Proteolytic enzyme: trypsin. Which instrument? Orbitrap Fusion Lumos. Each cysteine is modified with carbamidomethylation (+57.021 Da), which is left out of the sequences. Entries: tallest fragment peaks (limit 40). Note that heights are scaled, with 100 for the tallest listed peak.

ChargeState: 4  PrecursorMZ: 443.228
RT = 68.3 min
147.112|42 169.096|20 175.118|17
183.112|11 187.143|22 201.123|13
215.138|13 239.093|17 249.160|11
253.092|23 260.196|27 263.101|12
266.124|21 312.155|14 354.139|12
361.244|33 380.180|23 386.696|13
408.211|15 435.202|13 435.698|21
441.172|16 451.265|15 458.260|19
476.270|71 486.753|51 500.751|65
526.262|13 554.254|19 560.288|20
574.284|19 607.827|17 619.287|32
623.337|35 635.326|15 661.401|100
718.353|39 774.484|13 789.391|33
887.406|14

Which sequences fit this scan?
AGHQLQHDLFFDTLK [99%]

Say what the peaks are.
147.112: y1 | 187.143: internal TL-CO | 215.138: internal TL | 253.092: internal HD | 260.196: y2 | 263.101: internal FD | 266.124: b3 | 361.244: y3 | 386.696: b7 2+ | 435.202: b8-H2O 2+ | 435.698: b8-NH3 2+ | 458.260: y4-H2O | 476.270: y4 | 500.751: b9 2+ | 574.284: b10 2+ | 623.337: y5 | 635.326: b6 | 887.406: b8